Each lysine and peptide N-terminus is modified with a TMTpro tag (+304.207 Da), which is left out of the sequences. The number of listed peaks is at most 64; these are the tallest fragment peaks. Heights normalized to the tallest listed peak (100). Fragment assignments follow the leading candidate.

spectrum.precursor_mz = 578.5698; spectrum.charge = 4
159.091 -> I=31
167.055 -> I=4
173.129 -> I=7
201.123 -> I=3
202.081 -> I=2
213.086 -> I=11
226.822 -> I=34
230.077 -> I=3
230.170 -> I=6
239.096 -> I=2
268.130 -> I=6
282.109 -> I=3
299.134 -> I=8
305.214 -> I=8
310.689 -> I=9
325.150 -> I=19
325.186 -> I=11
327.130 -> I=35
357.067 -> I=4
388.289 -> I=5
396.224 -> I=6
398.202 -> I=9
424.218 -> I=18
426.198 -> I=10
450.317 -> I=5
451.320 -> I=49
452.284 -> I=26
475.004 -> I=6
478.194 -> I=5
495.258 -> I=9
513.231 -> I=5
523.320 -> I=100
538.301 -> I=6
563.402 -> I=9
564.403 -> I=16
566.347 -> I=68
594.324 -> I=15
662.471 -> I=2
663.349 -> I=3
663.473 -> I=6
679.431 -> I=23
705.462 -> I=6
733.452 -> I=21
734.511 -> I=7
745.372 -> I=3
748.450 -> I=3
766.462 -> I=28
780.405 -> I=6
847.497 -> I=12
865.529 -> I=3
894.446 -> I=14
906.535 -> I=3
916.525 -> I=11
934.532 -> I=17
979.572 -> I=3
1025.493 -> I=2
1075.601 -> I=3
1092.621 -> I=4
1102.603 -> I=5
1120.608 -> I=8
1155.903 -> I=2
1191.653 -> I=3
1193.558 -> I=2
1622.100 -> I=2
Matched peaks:
y(1)	451.320
y(2)	566.347
y(3)	679.431
y(4)	766.462
y(5)	865.529
y(6)	979.572
y(8)	1191.653
b(1)	452.284
b(2)	523.320
b(4)	733.452
b(5)	847.497
b(6)	934.532
b(7)	1120.608
y(4)-H2O	748.450
b(6)-H2O	916.525
b(7)-H2O	1102.603
a(4)	705.462
a(6)	906.535
a(7)	1092.621
internal SL-CO	173.129
internal SL	201.123
internal NS	202.081
internal PD	213.086
internal DN	230.077
internal PLN	325.186
internal PDN	327.130
internal APLN	396.224
internal PDNV	426.198
internal PDNVS	513.231
immonium W	159.091
intact tag	305.214
Interpretation: FAPLNSWPDNVSLDK (prob. 0.99)
Modifications: only the fixed ones; Molecular formula: C94[13C]14H165N21[15N]4O30; Calculated mass: 2310.2505 Da; Precursor neutral mass: 2310.250 Da; Order not fixed by the main ion series: P3-L4, P8-D9

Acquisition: The sample was digested using trypsin. For these measurements the instrument was Orbitrap Fusion Lumos.